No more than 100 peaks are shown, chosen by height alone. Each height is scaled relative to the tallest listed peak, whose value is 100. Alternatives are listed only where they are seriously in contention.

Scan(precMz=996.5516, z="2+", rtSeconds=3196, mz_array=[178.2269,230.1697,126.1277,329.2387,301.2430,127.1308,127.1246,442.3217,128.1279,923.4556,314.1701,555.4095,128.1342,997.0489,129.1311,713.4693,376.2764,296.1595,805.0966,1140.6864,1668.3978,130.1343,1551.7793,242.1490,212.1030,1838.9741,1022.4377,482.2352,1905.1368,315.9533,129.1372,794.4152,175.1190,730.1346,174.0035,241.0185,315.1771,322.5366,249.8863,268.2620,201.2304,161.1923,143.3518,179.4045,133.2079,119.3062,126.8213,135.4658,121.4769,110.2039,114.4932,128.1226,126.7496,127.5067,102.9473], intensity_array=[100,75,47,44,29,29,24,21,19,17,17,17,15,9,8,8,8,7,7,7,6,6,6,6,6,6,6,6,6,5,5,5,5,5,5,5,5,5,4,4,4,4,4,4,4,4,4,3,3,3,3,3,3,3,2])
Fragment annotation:
mz,ion
175.12,y_1
482.24,y_4
794.42,y_7
923.46,y_8
329.24,b_1
442.32,b_2
555.41,b_3
713.47,b_5
301.24,a_1
242.15,int. IGA
230.17,tag ion
126.13,reporter ion
127.12,reporter ion
127.13,reporter ion
128.12,reporter ion
128.13,reporter ion
128.13,reporter ion
129.13,reporter ion
129.14,reporter ion
130.13,reporter ion
Peptide call: [TMT6plex]-VILTGIGADEQLAGYSR (confidence 99%)
Formula: C85[13C]4H147N22[15N]O28; Calculated monoisotopic mass: 1991.0890 Da; Matched intensity: 59%; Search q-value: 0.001; Neutral mass: 1991.089 Da

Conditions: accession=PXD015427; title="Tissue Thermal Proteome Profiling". The sample analysed here came from Rattus norvegicus. Digestion: trypsin. How were the spectra acquired? On Q Exactive, using HCD.